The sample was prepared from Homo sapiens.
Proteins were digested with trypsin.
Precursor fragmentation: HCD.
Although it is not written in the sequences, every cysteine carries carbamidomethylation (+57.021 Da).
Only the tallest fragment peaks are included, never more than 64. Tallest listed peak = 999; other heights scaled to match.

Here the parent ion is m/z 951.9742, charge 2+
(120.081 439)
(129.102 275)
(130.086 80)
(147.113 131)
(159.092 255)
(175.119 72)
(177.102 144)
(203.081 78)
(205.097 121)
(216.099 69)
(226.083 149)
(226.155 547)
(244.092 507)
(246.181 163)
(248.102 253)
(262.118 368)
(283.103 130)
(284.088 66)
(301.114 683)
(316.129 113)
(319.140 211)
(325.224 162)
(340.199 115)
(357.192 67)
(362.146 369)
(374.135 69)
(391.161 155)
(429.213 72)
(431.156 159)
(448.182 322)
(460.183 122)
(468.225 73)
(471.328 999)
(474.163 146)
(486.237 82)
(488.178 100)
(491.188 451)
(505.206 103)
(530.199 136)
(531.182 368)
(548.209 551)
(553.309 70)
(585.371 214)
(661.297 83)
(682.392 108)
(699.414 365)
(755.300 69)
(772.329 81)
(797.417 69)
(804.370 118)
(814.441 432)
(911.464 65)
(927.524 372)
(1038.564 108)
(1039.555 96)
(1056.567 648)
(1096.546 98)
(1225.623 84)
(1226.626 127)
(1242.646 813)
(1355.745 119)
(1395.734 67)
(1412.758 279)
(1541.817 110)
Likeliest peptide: [Carbamyl]-GFNEGLWEIDNNPKVK, confident, 99%
Elemental formula: C85H127N23O27 | Bond coverage: 13 of 15 | Protein's organism: Homo sapiens | Observed mass: 1901.934 Da
Peak assignments:
471.328	y4
1242.646	y10
301.114	NEG internal
1056.567	y9
548.209	b5
226.155	PK internal
244.092	NE internal
491.188	b4
120.081	Imm-F
814.441	y7
927.524	y8
362.146	b3
262.118	FN internal
531.182	b5-NH3
699.414	y6
448.182	FNEG internal
1412.758	y12
129.102	y1-H2O
159.092	Imm-W
248.102	b2
585.371	y5
246.181	y2
325.224	PKV internal
391.161	FNE internal
226.083	NE-H2O internal
474.163	b4-NH3
530.199	b5-H2O
147.113	y1
283.103	NEG-H2O internal
340.199	NPK internal
316.129	WE internal
1038.564	y9-H2O
682.392	y6-NH3
1225.623	y10-NH3
661.297	b6
486.237	EGLW internal
130.086	y1-NH3
429.213	LWE internal
216.099	NE-CO internal
797.417	y7-NH3
357.192	GLW internal
1395.734	y12-NH3